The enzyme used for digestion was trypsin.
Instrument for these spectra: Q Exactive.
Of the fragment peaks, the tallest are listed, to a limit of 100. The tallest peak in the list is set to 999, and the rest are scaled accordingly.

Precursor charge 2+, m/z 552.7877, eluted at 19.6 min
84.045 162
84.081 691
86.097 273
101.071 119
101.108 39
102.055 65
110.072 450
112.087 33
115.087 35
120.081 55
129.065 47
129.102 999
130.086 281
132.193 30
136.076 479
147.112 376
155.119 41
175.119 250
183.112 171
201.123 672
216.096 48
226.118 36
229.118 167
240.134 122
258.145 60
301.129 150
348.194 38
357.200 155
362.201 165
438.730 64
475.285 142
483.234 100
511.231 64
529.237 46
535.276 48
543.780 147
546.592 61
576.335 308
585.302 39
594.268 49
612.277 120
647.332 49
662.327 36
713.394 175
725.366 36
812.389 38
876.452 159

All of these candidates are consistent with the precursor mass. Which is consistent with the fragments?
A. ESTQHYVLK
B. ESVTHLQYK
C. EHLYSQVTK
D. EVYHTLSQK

Candidate D: EVYHTLSQK. Compare the matched b and y ions: 1 for A, 1 for B, 2 for C and 10 for D.

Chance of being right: 99%
Marked peaks: 84.045 is Imm-E-18, 84.081 is Imm-K-17, 86.097 is Imm-L/I, 101.071 is Imm-Q, 101.108 is Imm-K, 102.055 is a1, 110.072 is Imm-H, 129.102 is y1-18, 130.086 is y1-17, 136.076 is Imm-Y, 147.112 is y1, 201.123 is a2, 216.096 is SQ internal, 229.118 is b2, 258.145 is y2-17, 301.129 is YH internal, 348.194 is y6-18^2, 357.200 is y6^2, 362.201 is y3, 438.730 is y7^2, 475.285 is y4, 511.231 is b4-18, 529.237 is b4, 543.780 is precursor-18^2, 576.335 is y5, 612.277 is b5-18, 713.394 is y6, 725.366 is b6-18, 812.389 is b7-18, 876.452 is y7